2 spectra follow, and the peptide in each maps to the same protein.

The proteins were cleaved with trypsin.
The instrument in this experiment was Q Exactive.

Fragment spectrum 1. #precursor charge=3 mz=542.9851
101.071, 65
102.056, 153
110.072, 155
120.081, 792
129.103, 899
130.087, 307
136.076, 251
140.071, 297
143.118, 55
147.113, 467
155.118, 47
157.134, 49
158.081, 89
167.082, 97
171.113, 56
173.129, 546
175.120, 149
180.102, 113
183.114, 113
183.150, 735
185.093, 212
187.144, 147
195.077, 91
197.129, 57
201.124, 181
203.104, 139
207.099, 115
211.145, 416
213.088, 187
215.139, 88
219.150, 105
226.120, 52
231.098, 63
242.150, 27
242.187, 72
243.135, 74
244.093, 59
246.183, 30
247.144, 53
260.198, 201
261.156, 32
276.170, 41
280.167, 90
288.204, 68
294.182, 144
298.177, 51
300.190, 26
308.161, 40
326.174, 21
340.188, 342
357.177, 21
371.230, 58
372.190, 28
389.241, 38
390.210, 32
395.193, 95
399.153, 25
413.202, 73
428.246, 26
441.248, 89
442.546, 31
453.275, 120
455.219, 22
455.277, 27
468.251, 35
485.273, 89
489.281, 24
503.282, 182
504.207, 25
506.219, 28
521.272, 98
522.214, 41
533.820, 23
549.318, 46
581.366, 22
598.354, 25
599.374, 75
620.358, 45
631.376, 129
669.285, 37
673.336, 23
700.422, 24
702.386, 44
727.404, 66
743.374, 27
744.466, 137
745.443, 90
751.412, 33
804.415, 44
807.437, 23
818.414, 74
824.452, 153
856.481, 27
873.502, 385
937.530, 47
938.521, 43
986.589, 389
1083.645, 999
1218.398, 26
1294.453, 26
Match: ETISIPLELKNEIK (99%)
Marked peaks:
1083.645 y9+
129.103 y1-H2O+
147.113 y1+
986.589 y8+
873.502 y7+
340.188 internal PLE
130.087 y1-NH3+
260.198 y2+
213.088 b2-H2O+
503.282 y4+
102.056 a1+
203.104 a2+
744.466 y6+
631.376 y5+
453.275 internal IPLE
280.167 internal SIP-H2O
485.273 y4-H2O+
413.202 b4-H2O+
242.187 y2-H2O+
231.098 b2+
371.230 y3-H2O+
298.177 internal SIP
389.241 y3+
372.190 internal KNE
856.481 y7-NH3+
428.246 y7-H2O++
581.366 internal PLELK
357.177 internal NEI
326.174 b3-H2O+

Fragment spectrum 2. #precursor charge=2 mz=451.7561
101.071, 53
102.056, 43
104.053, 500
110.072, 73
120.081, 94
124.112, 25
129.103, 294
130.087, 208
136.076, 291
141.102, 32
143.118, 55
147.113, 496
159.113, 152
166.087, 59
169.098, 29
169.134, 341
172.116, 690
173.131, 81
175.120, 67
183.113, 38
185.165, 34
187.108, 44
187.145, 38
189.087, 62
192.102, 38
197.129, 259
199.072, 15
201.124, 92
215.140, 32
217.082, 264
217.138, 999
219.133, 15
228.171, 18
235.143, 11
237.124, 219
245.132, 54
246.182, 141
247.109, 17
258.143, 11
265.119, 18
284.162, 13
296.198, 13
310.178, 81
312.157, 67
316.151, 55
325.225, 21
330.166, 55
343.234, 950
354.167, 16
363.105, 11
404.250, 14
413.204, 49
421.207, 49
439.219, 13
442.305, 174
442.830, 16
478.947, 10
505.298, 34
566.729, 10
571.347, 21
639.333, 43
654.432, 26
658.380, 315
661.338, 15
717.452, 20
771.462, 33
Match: MISEVPVK (99%)
Marked peaks:
217.138 a2+
343.234 y3+
104.053 M immonium
147.113 y1+
169.134 internal VP-CO
658.380 y6+
129.103 y1-H2O+
217.082 internal SE
197.129 internal VP
130.087 y1-NH3+
442.305 y4+
246.182 y2+
201.124 internal IS
312.157 internal ISE-H2O
189.087 internal SE-CO
330.166 internal ISE
316.151 internal SEV
245.132 b2+
413.204 internal SEVP
102.056 E immonium
183.113 internal IS-H2O
771.462 y7+
325.225 y3-H2O+
571.347 y5+
228.171 y2-H2O+
199.072 internal SE-H2O
296.198 internal VPV

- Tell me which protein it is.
  Uncharacterized protein (HMPREF9195_01592, A0AA87TG80, Treponema medium).

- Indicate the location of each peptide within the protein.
  MISEVPVK (365-372), ETISIPLELKNEIK (697-710).

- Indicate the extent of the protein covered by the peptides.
  In residues: 22 of 750, or 3%.